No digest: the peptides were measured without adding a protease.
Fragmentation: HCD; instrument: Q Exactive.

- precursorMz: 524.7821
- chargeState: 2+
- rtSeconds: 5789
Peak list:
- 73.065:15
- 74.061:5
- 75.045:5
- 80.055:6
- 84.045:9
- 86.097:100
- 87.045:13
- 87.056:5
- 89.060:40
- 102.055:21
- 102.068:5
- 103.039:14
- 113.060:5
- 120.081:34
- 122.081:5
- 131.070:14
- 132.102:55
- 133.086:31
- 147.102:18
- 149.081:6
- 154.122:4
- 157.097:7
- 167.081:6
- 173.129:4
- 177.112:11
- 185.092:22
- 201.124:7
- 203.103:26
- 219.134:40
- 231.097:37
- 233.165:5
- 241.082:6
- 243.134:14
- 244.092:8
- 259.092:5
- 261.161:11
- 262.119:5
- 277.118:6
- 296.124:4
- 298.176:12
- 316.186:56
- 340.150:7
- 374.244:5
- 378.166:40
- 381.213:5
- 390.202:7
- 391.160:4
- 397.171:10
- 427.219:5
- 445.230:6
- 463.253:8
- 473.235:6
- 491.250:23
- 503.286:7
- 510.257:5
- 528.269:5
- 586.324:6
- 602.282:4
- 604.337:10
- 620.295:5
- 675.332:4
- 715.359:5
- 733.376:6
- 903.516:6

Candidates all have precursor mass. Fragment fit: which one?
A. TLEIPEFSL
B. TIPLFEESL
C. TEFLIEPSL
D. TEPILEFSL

(C)
b and y ions with a match: 2 for A, 2 for B, 9 for C and 3 for D.

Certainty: high
Labelled peaks: 132.102 is y1 +L, 219.134 is y2 +S, 316.186 is y3 +P, 445.230 is y4 +E, 231.097 is b2 +TE, 378.166 is b3 +F, 491.250 is b4 +L, 604.337 is b5 +I, 733.376 is b6 +E, 201.124 is y2-H2O, 298.176 is y3-H2O, 427.219 is y4-H2O, 473.235 is b4-H2O, 586.324 is b5-H2O, 715.359 is b6-H2O, 74.061 is a1, 203.103 is a2, 463.253 is a4, 157.097 is int(PS-CO), 167.081 is int(PS-H2O), 185.092 is int(PS), 233.165 is int(FL-CO), 243.134 is int(IE), 261.161 is int(FL), 277.118 is int(EF), 374.244 is int(FLI), 390.202 is int(EFL), 503.286 is int(EFLI), 84.045 is imm E-H2O, 86.097 is imm L/I, 102.055 is imm E, 120.081 is imm F